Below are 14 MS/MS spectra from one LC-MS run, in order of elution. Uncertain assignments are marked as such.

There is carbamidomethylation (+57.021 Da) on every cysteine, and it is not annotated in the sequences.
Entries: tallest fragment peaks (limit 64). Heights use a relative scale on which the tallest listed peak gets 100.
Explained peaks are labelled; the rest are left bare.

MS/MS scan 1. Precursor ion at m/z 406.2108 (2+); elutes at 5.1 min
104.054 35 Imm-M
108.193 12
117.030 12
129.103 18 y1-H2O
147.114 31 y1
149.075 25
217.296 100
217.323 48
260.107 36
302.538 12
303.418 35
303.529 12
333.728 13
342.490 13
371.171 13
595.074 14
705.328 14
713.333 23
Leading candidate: KGNAFM[+15.9949]K
Estimated probability: 0.60
Alternatives: something else 0.40

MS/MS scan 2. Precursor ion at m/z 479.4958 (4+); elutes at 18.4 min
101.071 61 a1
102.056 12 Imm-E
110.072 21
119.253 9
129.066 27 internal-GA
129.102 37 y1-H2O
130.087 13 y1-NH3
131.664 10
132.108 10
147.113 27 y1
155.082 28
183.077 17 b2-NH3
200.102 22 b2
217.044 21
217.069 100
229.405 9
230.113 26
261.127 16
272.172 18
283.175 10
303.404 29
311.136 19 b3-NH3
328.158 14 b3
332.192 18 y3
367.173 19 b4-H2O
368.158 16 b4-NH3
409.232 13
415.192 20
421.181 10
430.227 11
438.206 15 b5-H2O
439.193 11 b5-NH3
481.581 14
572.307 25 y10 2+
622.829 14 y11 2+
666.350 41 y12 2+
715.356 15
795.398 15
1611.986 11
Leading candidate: QAQGAQSTSDEKRPVGQK
Estimated probability: 0.90
Alternatives: nothing close
Monoisotopic mass: 1913.9555 Da
Share of listed intensity explained: 49%
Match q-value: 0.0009

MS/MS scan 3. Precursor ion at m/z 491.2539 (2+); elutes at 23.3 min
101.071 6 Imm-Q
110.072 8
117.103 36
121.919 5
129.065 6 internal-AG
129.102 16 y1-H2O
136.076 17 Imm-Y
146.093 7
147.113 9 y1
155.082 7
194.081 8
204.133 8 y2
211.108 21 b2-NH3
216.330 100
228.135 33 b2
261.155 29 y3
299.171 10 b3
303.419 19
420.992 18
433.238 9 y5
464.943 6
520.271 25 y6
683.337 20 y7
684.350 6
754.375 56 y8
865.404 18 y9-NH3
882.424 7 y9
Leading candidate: VQAYSTAGGK
Estimated probability: 0.99
Alternatives: nothing close
Monoisotopic mass: 980.4927 Da
Share of listed intensity explained: 57%
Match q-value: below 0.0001

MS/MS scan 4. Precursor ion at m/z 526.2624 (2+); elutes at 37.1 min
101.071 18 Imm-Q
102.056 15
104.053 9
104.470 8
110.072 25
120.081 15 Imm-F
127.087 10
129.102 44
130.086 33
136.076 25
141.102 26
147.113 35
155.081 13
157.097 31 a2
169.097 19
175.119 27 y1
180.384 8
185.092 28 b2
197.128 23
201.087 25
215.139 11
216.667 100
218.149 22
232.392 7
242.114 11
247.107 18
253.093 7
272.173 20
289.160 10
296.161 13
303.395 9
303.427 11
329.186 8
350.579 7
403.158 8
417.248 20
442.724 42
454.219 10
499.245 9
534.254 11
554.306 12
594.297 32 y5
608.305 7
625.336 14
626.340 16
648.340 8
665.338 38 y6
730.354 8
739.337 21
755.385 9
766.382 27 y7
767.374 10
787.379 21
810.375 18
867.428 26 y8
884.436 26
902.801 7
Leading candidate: SPTTAGFSQR
Estimated probability: 0.99
Alternatives: nothing close
Monoisotopic mass: 1050.5094 Da
Share of listed intensity explained: 22%
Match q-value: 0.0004

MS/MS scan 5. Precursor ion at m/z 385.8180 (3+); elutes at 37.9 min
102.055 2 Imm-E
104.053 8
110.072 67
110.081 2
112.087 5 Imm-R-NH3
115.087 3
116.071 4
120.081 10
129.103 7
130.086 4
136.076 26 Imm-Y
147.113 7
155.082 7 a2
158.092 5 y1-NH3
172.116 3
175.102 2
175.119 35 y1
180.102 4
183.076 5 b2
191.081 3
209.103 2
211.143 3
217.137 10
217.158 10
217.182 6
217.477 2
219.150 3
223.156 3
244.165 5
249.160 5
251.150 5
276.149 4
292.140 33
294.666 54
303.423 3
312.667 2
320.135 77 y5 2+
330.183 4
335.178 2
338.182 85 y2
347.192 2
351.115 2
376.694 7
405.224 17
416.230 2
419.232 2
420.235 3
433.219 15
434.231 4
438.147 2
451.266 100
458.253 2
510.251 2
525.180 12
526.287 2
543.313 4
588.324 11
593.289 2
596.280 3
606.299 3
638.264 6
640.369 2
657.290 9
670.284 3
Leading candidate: [-17.0265]-QASCSGDEYR
Estimated probability: 0.75
Alternatives: something else 0.25

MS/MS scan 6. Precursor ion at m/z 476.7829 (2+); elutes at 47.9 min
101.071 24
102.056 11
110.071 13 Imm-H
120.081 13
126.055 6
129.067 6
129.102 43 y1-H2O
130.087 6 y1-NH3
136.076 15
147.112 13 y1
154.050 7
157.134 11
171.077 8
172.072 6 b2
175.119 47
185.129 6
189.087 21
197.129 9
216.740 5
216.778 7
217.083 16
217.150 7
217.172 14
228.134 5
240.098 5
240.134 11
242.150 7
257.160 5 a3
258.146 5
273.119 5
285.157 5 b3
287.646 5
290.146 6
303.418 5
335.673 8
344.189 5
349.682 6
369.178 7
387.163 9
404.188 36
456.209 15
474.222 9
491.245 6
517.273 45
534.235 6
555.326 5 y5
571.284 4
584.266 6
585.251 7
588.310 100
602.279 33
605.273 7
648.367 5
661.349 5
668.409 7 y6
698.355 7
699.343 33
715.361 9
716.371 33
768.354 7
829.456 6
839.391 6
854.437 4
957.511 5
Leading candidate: NGLILHTGK
Estimated probability: 0.90
Alternatives: nothing close
Monoisotopic mass: 951.5502 Da
Share of listed intensity explained: 13%
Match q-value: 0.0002
Likely also present: SEKEQLQALNDR [z=3] - y1 175.12; b2 217.08; y2 290.15; y3 404.19; b4 474.22; y4 517.27; y5 588.31; b5 602.28; b6 715.36; y6 716.37; y7 829.46; y8 957.51

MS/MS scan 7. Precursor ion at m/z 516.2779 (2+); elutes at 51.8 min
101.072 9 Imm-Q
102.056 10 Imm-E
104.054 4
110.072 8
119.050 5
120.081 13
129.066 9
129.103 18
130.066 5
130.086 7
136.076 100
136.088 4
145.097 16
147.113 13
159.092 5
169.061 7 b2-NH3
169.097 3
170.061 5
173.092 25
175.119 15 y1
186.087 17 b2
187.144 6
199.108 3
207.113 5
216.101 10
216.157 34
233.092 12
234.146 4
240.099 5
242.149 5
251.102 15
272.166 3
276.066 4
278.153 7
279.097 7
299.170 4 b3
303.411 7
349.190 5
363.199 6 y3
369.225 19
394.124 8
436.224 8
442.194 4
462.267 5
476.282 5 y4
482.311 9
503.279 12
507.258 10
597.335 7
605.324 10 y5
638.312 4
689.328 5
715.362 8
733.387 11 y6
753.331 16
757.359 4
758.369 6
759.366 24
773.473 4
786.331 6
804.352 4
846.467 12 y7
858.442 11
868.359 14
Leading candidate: GQLQELSTR
Estimated probability: 0.90
Alternatives: nothing close
Monoisotopic mass: 1030.5407 Da
Share of listed intensity explained: 16%
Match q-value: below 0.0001
Likely also present: TAVCDIPPR [z=2] - b2 173.09; y3 369.23; y4 482.31; y5 597.34; b7 757.36

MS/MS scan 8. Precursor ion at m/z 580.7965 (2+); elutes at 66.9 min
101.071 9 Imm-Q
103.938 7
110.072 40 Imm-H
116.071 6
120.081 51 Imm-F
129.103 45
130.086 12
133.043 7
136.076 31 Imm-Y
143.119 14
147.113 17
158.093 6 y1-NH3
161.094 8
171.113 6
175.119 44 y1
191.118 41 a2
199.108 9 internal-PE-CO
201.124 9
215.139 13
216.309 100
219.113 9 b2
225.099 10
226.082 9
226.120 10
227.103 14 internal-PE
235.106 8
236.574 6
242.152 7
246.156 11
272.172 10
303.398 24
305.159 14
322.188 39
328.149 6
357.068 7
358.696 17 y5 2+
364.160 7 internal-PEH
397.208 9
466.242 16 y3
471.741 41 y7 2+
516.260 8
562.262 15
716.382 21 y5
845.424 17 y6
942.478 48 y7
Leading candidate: AFPEHLYQR
Estimated probability: 0.99
Alternatives: nothing close
Monoisotopic mass: 1159.5774 Da
Share of listed intensity explained: 49%
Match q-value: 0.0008

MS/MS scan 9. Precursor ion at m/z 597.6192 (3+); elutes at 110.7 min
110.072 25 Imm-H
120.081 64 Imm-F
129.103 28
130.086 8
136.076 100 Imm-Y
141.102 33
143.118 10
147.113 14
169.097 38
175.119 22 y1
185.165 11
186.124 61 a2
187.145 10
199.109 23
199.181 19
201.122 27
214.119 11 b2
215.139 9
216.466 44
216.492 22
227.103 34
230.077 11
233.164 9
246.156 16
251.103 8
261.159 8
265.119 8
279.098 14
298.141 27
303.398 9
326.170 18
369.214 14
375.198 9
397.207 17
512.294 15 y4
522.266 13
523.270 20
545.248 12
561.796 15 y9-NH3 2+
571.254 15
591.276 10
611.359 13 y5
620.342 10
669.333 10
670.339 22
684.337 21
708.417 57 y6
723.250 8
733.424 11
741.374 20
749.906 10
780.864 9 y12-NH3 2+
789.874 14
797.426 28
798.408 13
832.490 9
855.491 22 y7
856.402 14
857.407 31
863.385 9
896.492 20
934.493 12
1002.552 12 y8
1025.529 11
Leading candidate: NVCYDHFFPVSHIR
Estimated probability: 0.99
Alternatives: nothing close
Monoisotopic mass: 1789.8359 Da
Share of listed intensity explained: 34%
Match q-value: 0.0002

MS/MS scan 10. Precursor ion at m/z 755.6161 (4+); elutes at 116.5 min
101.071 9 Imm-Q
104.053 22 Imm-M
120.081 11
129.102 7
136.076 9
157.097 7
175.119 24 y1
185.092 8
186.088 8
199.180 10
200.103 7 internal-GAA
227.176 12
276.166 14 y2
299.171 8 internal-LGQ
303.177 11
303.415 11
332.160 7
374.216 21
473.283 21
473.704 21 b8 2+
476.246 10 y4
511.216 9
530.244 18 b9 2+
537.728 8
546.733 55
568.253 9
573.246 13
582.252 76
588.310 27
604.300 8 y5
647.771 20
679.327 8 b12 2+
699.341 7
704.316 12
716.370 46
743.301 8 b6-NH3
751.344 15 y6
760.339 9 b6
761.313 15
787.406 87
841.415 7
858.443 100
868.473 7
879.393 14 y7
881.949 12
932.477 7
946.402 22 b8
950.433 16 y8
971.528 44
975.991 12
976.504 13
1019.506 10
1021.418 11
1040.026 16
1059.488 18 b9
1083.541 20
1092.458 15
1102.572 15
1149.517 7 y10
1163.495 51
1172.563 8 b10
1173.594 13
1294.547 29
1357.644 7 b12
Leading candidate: HHQEEVGELLGQIQGSGAAQAQM[+15.9949]QAETR
Estimated probability: 0.90
Alternatives: nothing close
Monoisotopic mass: 3018.4214 Da
Share of listed intensity explained: 23%
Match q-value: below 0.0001
Likely also present: ADRDESSPYAAMLAAQDVAQR [z=3] - y2 303.18; y3 374.22; y4 473.28; y5 588.31; y6 716.37; y7 787.41; y8 858.44; y9 971.53; b9 1021.42; b10 1092.46; y10 1102.57; b11 1163.50; y11 1173.59

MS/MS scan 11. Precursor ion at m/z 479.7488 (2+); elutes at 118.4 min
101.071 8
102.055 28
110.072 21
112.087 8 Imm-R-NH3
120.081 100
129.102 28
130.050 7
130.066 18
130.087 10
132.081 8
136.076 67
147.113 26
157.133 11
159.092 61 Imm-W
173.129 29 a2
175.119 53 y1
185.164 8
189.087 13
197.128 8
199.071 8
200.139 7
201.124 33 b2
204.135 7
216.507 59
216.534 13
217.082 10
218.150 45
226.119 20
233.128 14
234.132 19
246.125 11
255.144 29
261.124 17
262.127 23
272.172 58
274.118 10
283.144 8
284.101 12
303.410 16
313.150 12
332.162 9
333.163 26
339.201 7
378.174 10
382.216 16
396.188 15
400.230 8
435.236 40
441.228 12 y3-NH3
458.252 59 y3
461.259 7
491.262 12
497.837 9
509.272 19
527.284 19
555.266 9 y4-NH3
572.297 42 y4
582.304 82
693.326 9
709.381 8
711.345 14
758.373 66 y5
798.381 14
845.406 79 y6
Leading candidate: ISWNPWR
Estimated probability: 0.98
Alternatives: nothing close
Monoisotopic mass: 957.4821 Da
Share of listed intensity explained: 29%
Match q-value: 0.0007
Likely also present: IPQSTLSEFYPR [z=3] - y2 272.17; b3 339.20; y3 435.24; b5 527.28; y4 582.30; y5 711.35; y6 798.38

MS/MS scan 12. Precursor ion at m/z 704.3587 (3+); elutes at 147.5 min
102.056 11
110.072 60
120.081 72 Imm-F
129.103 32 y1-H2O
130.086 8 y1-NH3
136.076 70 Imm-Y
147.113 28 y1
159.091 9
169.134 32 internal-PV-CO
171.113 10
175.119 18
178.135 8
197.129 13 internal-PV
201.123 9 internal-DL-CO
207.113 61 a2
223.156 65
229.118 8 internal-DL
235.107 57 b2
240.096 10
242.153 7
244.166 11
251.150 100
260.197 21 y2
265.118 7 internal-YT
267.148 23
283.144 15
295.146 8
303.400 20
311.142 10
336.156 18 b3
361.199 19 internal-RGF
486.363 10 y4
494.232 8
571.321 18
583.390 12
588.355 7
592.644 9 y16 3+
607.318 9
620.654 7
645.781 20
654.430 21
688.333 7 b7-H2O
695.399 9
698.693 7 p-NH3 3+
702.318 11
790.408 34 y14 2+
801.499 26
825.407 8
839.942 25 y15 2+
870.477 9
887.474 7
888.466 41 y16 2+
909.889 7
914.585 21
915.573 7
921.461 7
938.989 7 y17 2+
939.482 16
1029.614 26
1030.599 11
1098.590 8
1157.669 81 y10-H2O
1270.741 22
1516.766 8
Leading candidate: AYTPVSSDDDRGFVDLIIK
Estimated probability: 0.90
Alternatives: nothing close
Monoisotopic mass: 2110.0582 Da
Share of listed intensity explained: 50%
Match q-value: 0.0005
Likely also present: HLQDLFAPLVVR [z=2] - y1 175.12; b2 251.15; y5 583.39; b5 607.32; y6 654.43; y7 801.50; y8 914.59; y9 1029.61

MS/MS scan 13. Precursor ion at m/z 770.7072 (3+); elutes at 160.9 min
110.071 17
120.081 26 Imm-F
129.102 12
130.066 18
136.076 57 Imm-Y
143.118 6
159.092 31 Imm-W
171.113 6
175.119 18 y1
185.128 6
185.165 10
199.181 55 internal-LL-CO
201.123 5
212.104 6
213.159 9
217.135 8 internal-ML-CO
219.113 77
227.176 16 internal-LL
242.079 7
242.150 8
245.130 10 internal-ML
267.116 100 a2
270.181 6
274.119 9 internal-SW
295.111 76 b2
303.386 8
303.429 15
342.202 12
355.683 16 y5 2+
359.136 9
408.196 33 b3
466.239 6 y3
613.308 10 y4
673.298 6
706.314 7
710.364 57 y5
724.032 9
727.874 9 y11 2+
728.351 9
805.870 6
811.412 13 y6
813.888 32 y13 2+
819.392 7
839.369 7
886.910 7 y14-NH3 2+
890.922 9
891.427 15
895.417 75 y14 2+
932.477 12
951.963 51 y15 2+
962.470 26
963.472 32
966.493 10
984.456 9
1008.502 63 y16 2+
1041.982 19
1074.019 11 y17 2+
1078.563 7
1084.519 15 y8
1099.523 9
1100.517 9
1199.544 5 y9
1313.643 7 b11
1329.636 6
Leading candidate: YMLLYGDRVDSWTPFYQR
Estimated probability: 0.99
Alternatives: nothing close
Monoisotopic mass: 2309.0939 Da
Share of listed intensity explained: 64%
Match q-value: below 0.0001

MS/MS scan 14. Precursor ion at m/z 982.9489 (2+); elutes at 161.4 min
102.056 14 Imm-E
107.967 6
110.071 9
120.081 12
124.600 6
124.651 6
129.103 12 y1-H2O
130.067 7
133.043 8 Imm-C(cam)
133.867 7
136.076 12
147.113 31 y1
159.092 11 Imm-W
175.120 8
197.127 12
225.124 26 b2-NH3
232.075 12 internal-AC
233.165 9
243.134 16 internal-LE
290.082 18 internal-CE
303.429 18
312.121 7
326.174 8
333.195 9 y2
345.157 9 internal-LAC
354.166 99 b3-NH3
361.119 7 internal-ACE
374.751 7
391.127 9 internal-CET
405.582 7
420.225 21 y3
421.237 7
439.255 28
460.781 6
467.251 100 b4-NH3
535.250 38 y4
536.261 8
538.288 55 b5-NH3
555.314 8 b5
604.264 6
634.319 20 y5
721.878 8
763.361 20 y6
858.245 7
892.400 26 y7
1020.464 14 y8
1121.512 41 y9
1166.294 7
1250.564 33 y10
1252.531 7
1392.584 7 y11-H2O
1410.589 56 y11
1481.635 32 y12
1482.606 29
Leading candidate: QLELACETQEEVDSWK
Estimated probability: 0.99
Alternatives: nothing close
Monoisotopic mass: 1963.8833 Da
Share of listed intensity explained: 75%
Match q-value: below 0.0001

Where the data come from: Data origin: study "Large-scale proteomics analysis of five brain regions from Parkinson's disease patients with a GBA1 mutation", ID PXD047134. The biological material was derived from Homo sapiens. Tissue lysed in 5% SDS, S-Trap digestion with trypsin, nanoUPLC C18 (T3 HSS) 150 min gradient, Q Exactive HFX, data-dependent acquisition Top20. The sample: material: brain tissue; clinical group: idiopathic Parkinson's disease. The peptides result from digestion with trypsin. Fragmentation | HCD.